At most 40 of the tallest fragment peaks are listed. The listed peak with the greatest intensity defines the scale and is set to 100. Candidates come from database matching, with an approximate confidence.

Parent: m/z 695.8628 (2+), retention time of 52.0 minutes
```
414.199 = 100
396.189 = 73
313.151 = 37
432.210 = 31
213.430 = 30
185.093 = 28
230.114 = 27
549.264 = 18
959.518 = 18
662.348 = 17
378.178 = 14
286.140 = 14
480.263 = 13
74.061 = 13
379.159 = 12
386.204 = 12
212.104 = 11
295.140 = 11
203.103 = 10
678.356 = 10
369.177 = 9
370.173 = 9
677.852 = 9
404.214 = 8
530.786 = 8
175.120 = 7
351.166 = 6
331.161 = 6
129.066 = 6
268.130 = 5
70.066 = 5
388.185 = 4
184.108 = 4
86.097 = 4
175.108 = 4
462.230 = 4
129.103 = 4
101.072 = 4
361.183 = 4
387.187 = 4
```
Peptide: GATTTPSIISTGER (99%)
PTMs: none
Error: +0.8 ppm
Intensity explained: 66%
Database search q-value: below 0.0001
Protein: Amino oxidase (CNAG_01627, J9VTQ9)
Organism: Cryptococcus neoformans
Assignments:
y1+: 175.120
y3+: 361.183
y4+: 462.230
y5+: 549.264
y6+: 662.348
y9+: 959.518
y9++: 480.263
y10++: 530.786
b2+: 129.066
b3+: 230.114
b4+: 331.161
b5+: 432.210
b3-H2O+: 212.104
b4-H2O+: 313.151
b5-H2O+: 414.199
a2+: 101.072
a5+: 404.214
int(TT-CO): 175.108
int(PS): 185.093
int(TT): 203.103
int(TPS-H2O): 268.130
int(TPS): 286.140
int(TTPS): 387.187
imm. P: 70.066
imm. T: 74.061
imm. L/I: 86.097

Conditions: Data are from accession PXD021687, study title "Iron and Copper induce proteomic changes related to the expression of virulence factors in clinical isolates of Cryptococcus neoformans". Sample from Cryptococcus neoformans VNI. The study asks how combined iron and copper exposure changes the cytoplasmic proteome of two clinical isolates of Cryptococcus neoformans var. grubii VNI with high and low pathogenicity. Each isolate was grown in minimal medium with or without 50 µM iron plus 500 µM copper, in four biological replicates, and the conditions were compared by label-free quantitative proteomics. Sample conditions: strain: clinical isolate 2807 (VNI); material: cytoplasmic protein extract of yeast cells; medium: minimal medium. Enzyme used for proteolysis: trypsin. Recorded on Q Exactive HF.